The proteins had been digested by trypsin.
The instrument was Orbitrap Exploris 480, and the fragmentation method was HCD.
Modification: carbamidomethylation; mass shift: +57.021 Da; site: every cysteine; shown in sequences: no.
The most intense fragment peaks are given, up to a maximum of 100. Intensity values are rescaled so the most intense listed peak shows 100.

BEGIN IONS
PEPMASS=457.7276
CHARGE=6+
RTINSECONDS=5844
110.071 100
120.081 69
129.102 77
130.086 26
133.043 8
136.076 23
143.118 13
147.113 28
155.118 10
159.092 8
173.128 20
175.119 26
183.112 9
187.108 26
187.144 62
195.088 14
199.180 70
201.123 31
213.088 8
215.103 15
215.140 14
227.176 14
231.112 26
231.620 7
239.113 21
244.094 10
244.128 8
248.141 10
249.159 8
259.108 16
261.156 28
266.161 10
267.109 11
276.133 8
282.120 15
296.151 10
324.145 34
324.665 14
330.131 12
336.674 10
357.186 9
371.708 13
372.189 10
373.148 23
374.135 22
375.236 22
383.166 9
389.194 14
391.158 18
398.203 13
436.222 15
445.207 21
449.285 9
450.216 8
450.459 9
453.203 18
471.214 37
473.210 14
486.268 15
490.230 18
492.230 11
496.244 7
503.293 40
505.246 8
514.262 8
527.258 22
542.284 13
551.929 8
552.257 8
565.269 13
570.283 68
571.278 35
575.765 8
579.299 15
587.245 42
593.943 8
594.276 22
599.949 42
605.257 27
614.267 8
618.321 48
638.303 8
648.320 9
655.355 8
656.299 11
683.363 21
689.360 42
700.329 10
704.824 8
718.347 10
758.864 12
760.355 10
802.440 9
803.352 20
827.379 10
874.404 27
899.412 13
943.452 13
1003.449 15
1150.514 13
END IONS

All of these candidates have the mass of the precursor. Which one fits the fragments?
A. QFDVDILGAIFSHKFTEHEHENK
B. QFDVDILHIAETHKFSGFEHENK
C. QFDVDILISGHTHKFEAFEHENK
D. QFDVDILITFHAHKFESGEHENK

Final answer: C, QFDVDILISGHTHKFEAFEHENK.

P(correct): 99%
Annotated peaks:
y1 +K	147.113
y2 +N	261.156
y4 +HE	527.258
y5 +E	656.299
y7 +AF	874.404
y8 +E	1003.449
y9 +F	1150.514
y9^2	575.765
y12^2 +THK	758.864
y13^3 +H	551.929
y15^2 +SG	899.412
y15^3	599.949
b2 +QF	276.133
b3 +D	391.158
b4 +V	490.230
b5 +D	605.257
b6 +I	718.347
y1-H2O	129.102
y1-NH3	130.086
y2-NH3	244.128
y3-H2O	372.189
b2-NH3	259.108
b3-H2O	373.148
b3-NH3	374.135
b4-NH3	473.210
b5-H2O	587.245
b6-H2O	700.329
a2	248.141
internal-SGH	282.120
internal-DVD	330.131
internal-SGHT	383.166
immonium H	110.071
immonium F	120.081
Likely co-fragmented peptide: HWFVLADQSLR (3+, m/z 457.91): y1 175.119, b2 324.145, y3 375.236, b3 471.214, y4 503.293, b4 570.283, y5 618.321, b5 683.363, y6 689.360, y7 802.440